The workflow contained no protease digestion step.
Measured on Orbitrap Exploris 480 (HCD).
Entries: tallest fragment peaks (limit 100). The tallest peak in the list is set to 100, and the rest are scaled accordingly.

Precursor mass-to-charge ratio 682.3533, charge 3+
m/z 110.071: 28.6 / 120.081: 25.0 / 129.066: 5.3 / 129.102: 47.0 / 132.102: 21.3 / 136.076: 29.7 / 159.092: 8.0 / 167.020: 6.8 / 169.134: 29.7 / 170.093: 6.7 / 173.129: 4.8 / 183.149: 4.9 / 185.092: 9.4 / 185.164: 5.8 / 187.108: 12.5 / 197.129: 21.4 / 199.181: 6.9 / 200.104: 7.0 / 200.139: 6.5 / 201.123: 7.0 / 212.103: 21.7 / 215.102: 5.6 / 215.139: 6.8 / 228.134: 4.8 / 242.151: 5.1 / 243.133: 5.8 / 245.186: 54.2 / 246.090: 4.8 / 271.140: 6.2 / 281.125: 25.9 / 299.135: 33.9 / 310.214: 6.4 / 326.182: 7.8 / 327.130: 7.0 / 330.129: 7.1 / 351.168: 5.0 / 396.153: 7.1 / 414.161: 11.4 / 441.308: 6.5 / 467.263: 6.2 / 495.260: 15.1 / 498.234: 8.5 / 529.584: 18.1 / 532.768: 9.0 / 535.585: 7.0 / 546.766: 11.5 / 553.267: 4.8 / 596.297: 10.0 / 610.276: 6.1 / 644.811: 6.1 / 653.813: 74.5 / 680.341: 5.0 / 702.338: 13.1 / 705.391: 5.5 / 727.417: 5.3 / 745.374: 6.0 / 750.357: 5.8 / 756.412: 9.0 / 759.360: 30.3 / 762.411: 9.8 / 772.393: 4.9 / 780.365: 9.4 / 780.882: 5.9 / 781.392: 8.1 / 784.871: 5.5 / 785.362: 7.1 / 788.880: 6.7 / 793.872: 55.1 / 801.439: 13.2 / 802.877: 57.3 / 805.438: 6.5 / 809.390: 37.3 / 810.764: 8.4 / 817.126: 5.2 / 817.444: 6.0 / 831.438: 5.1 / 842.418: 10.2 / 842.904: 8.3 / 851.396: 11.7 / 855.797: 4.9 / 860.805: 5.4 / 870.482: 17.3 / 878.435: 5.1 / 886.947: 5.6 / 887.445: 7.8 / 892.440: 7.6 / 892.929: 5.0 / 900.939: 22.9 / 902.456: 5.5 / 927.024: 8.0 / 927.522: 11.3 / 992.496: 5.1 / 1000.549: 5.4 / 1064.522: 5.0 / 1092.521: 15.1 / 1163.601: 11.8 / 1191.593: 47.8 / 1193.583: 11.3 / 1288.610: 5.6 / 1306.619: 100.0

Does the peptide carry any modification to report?
None to report.

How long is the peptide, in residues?
It contains 18 residues.

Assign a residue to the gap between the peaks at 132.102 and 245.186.
Subtraction gives 113.084, which matches the residue mass of leucine or isoleucine (L/I) (113.084).

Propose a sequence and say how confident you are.
LGSHREEPWVDPNSPVLL
Probability: 99%

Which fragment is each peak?
132.10 -> y1; 245.19 -> y2; 441.31 -> y4; 680.34 -> b6; 809.39 -> b7; 1092.52 -> b9; 546.77 -> b9(2+); 1191.59 -> b10; 596.30 -> b10(2+); 1306.62 -> b11; 653.81 -> b11(2+); 702.34 -> b12(2+); 759.36 -> b13(2+); 802.88 -> b14(2+); 851.40 -> b15(2+); 900.94 -> b16(2+); 1288.61 -> b11-H2O; 644.81 -> b11-H2O(2+); 750.36 -> b13-H2O(2+); 793.87 -> b14-H2O(2+); 781.39 -> a7; 1064.52 -> a9; 1163.60 -> a10; 169.13 -> int(PV-CO); 185.09 -> int(SP); 187.11 -> int(VD-CO); 197.13 -> int(PV); 212.10 -> int(PN); 215.10 -> int(VD); 281.13 -> int(PNS-H2O); 299.14 -> int(PNS); 310.21 -> int(PVL); 327.13 -> int(DPN); 414.16 -> int(DPNS); 495.26 -> int(PNSPV); 498.23 -> int(PWVD); 110.07 -> immonium H; 159.09 -> immonium W

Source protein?
Aldo-keto reductase family 1 member C1 (AKR1C1, Q04828, Homo sapiens), residues 219 to 236; number of other genes with the same peptide: 1.